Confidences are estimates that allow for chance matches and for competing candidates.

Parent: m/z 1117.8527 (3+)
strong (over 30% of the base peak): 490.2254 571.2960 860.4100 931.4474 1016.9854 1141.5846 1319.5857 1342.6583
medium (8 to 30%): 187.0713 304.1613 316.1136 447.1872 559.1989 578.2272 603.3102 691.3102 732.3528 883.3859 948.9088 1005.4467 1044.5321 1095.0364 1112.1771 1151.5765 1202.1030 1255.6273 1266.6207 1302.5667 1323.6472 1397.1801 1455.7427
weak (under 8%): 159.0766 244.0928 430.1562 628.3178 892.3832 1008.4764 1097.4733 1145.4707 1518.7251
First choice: DAENEFNETLRPGYEMISNPLAQEIGEER
Chance of being right: 0.99
Molecular formula: C142H219N39O53S
Calculated mass: 3350.5361 Da
Neutral mass: 3350.536 Da
Peak identities: 159.08 -> a2 | 187.07 -> b2 | 244.09 -> internal-EN | 304.16 -> y2 | 316.11 -> b3 | 430.16 -> b4 | 447.19 -> internal-PGYE | 490.23 -> y4 | 559.20 -> b5 | 571.30 -> y10^2+ | 578.23 -> internal-PGYEM | 603.31 -> y5 | 628.32 -> y11^2+ | 691.31 -> internal-PGYEMI | 732.35 -> y6 | 860.41 -> y7 | 883.39 -> b15^2+ | 931.45 -> y8 | 948.91 -> b16^2+ | 1005.45 -> b17^2+ | 1008.48 -> y18-17^2+ | 1016.99 -> y18^2+ | 1044.53 -> y9 | 1095.04 -> y19^2+ | 1097.47 -> b19-17^2+ | 1112.18 -> prec-17^3+ | 1141.58 -> y10 | 1145.47 -> b10-18 | 1151.58 -> y20^2+ | 1202.10 -> y21^2+ | 1255.63 -> y11 | 1266.62 -> y22^2+ | 1302.57 -> b11-17 | 1319.59 -> b11 | 1323.65 -> y23^2+ | 1342.66 -> y12 | 1397.18 -> y24^2+ | 1455.74 -> y13 | 1518.73 -> y26^2+

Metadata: Recorded for this sample: run type: standard. The fragments were produced by HCD. The sample consists of synthetic peptides.